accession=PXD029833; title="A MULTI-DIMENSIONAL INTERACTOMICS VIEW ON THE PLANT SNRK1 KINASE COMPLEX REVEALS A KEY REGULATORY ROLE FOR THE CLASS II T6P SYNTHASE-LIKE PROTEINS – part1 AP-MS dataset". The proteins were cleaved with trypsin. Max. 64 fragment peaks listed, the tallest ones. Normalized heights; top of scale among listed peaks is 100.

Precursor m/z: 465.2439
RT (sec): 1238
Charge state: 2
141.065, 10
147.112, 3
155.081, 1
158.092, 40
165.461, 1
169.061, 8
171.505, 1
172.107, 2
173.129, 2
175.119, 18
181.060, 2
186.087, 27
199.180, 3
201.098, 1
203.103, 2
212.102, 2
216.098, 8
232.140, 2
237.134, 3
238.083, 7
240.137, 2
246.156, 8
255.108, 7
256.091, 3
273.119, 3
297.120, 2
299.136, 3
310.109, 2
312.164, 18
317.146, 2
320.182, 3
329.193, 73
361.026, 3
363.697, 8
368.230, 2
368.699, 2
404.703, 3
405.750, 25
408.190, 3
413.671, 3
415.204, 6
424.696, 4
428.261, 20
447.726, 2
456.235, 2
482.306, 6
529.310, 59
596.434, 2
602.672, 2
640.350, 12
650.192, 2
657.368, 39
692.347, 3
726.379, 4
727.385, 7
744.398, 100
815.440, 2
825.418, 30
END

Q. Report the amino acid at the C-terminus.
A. R = arginine.

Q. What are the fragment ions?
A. {"175.119": "y1+ +R", "232.140": "y2+ +G", "329.193": "y3+ +P", "428.261": "y4+ +V", "529.310": "y5+ +T", "657.368": "y6+ +Q", "744.398": "y7+ +S", "815.440": "y8+ +A", "186.087": "b2+ +NA", "273.119": "b3+ +S", "312.164": "y3-NH3+", "320.182": "y6-H2O++", "363.697": "y7-H2O++", "169.061": "b2-NH3+", "255.108": "b3-H2O+", "256.091": "b3-NH3+", "158.092": "a2+", "456.235": "parent-H2O++", "155.081": "internal PG", "216.098": "internal SQ", "299.136": "internal SQT-H2O", "317.146": "internal SQT"}

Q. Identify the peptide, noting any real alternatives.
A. NASQTVPGR (confidence 0.99)

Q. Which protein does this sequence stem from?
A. Protein MICROTUBULE BINDING PROTEIN 2C (MBP2C, Q9LEZ4), residues 98 to 106 (shared; other genes: 1).

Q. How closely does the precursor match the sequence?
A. The expected m/z is 465.2436, making the error +0.6 ppm.

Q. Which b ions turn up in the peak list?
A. b2 and b3.

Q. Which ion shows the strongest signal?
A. The annotation at m/z 744.398 is y7+, which stands for the last 7 residues (SQTVPGR), charge 1+.